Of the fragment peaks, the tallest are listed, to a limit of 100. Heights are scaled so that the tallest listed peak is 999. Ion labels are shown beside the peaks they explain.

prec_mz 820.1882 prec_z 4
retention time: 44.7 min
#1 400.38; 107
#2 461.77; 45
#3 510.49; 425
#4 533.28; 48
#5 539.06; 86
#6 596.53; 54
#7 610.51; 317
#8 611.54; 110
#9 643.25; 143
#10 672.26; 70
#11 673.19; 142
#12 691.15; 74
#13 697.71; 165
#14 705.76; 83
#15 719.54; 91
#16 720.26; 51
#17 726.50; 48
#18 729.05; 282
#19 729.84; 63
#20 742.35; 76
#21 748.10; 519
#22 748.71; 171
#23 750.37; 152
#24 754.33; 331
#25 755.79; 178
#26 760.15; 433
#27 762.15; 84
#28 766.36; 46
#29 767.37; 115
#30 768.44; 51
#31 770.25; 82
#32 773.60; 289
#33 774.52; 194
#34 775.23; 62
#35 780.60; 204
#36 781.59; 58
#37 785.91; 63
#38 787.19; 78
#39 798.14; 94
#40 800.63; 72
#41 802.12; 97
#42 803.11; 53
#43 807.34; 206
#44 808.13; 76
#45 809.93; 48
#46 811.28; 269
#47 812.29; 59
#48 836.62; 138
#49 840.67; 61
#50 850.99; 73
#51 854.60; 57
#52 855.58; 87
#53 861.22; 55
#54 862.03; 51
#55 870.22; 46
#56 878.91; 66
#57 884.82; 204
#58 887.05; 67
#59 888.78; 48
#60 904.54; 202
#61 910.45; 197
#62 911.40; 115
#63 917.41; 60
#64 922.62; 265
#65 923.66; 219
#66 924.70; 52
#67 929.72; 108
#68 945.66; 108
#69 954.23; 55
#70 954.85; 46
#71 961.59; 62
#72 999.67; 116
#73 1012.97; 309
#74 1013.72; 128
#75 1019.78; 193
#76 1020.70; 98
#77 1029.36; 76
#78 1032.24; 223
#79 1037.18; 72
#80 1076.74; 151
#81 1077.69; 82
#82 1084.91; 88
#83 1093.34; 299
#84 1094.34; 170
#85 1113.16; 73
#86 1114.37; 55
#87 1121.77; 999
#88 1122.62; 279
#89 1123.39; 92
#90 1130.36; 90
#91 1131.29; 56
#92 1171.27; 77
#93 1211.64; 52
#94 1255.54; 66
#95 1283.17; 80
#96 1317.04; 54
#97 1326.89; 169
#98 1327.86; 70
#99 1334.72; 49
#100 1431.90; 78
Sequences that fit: unassigned
Precursor neutral mass: 3276.724 Da

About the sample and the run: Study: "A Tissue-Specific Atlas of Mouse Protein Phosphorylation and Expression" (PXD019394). Material from Mus musculus was analysed. Conditions of this sample: run type: fraction series; material: brain; extract: whole proteome, in-gel tryptic digest; fraction: 6. Proteins were subjected to digestion with trypsin. Recorded with CID fragmentation (instrument: LTQ Orbitrap). Low-resolution MS/MS; allow 0.5 m/z on fragment masses.